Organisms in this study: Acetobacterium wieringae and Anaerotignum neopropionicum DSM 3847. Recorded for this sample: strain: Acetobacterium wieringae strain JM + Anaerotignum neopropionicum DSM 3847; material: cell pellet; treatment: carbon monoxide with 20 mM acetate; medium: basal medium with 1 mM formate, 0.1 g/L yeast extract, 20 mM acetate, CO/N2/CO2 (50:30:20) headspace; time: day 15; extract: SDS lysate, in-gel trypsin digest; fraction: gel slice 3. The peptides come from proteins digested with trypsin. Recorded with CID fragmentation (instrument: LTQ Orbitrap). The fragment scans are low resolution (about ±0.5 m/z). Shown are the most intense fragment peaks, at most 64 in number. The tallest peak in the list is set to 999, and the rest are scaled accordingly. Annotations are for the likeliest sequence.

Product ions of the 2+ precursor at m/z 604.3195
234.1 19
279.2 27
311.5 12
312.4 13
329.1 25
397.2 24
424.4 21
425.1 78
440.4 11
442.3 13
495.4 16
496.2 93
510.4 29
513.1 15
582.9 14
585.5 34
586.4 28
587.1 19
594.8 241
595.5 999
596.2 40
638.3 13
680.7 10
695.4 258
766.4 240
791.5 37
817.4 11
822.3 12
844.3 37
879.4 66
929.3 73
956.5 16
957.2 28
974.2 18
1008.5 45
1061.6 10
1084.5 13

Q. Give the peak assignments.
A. 234.1 y2, 510.4 y4, 695.4 y6, 766.4 y7, 879.4 y8, 1008.5 y9, 424.4 b4-H2O, 425.1 b4-NH3, 496.2 b5-NH3, 844.3 b8-NH3, 595.5 precursor-H2O^2

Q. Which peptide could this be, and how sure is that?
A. QAEIAGQYLSK
Probability: 99%

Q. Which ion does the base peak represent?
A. m/z 595.5 is labelled precursor-H2O^2, which refers to the whole peptide after loss of water.

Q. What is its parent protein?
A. Single-stranded DNA-binding protein (ssbA_2, A0A1F2PIQ7, Acetobacterium wieringae), residues 56 to 66.

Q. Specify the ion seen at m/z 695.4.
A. m/z 695.4 is assigned as y6, that is, the last 6 residues (GQYLSK), charge 1+.

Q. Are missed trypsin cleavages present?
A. It has none.